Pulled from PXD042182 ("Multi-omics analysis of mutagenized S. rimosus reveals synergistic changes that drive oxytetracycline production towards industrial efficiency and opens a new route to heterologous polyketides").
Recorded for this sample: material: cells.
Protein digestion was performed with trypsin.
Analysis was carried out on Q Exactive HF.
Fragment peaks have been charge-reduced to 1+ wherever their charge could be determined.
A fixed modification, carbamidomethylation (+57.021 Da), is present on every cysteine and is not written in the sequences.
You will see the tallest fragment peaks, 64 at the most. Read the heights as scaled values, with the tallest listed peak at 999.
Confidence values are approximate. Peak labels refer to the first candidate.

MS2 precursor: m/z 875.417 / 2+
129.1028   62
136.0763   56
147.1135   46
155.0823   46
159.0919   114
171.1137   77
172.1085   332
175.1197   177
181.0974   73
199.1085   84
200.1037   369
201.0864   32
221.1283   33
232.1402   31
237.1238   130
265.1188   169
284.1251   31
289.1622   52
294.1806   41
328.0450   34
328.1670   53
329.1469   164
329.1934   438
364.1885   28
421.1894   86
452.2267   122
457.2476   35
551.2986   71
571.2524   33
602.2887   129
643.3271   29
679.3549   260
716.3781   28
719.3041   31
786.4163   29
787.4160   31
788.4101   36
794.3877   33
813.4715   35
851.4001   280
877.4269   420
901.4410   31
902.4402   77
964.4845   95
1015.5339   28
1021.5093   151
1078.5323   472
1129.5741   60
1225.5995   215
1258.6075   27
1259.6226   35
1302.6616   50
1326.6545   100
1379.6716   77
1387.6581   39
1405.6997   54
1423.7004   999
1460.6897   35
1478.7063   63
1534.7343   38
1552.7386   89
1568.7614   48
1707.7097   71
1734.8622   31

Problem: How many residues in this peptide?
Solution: Residue count: 16.

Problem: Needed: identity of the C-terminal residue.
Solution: R, arginine.

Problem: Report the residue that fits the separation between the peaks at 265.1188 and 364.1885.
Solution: Taking the difference yields 99.0697, in agreement with valine (V), residue mass 99.0684.

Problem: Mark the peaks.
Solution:
136.0763  imm. Y
175.1197  y1
232.1402  y2
237.1238  a2
265.1188  b2
329.1934  y3
364.1885  b3
602.2887  y6
786.4163  y8
901.4410  y9

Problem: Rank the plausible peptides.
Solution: TYVEENLDALGTDPGR - near certain, 99%

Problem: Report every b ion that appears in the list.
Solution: b2 and b3.

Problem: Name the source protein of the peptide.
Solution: 8-demethylnovobiocic acid synthase (novL2, A0ABY3YV07), residues 10 to 25.